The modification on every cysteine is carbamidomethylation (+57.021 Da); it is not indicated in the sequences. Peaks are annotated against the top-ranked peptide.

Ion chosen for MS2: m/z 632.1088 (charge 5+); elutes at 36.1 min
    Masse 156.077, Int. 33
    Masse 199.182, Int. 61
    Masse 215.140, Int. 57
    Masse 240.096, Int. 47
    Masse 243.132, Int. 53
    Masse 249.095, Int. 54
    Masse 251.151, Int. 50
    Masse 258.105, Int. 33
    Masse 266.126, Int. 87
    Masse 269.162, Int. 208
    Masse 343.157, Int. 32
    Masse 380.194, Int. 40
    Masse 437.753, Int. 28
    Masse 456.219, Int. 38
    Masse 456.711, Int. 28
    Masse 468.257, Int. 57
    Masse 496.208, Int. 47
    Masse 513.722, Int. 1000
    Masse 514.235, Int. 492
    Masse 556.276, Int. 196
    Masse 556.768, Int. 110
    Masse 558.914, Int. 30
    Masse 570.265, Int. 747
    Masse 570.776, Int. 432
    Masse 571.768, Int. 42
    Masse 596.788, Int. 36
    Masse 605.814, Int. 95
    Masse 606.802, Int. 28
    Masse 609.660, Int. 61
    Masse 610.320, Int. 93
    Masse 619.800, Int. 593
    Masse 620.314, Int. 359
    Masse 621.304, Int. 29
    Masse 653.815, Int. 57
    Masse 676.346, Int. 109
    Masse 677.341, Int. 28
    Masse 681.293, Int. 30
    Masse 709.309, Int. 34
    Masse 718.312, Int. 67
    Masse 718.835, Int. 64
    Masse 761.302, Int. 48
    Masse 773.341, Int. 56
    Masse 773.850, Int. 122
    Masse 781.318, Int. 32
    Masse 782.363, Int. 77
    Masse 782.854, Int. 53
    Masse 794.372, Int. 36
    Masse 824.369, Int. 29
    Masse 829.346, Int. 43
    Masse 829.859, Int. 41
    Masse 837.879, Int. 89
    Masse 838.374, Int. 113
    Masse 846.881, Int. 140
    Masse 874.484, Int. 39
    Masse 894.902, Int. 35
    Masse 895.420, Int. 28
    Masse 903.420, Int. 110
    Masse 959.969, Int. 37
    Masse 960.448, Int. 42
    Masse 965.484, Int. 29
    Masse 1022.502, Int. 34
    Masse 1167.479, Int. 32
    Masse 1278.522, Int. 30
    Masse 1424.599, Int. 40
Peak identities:
* 513.722 = b10++
* 570.265 = b11++
* 619.800 = b12++
* 269.162 = y2
* 846.881 = y14++
* 773.850 = y13-NH3++
* 838.374 = y14-NH3++
* 903.420 = y15++
* 676.346 = b13++
* 837.879 = y14-H2O++
* 266.126 = b2
* 782.363 = y13++
* 653.815 = y11++
* 215.140 = internal IE-CO
* 468.257 = y4
* 773.341 = y13-H2O++
* 249.095 = b2-NH3
* 243.132 = internal IE
* 251.151 = y2-H2O
* 380.194 = y3-NH3
* 874.484 = y7
* 456.219 = b9++
* 959.969 = y16++
* 894.902 = y15-NH3++
* 781.318 = b8-NH3
* 437.753 = y7++
Candidate: HQHGSHGGLDIVIIEQEDDSDRHLAQHL (probable, 90%)
Mods: none; Monoisotopic mass: 3155.5133 Da; Mass error: -1.8 ppm; Explained intensity: 57%; Bonds covered: 12 of 27; Protein match: Semenogelin-1 (SEMG1, P04279); Location: 426-453; Termini: one end was not made by the enzyme; Order not fixed by the main ion series: H1-Q2, H3-L9, Q16-E17, D18-D21, R22-L24, A25-Q26, H27-L28

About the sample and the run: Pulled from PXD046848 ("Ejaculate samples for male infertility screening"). The sample originates from Homo sapiens. Ejaculate split; centrifugation separated seminal plasma and PBS-washed spermatozoa. SDS lysis, 1D-gel concentration, in-gel trypsin digestion. Nano-LC (Ultimate 3000) on a Q Exactive HF Orbitrap, label-free shotgun. Sample details: material: spermatozoa; clinical group: healthy normozoospermic fertile. Protease: trypsin. The peptides were measured on Q Exactive HF.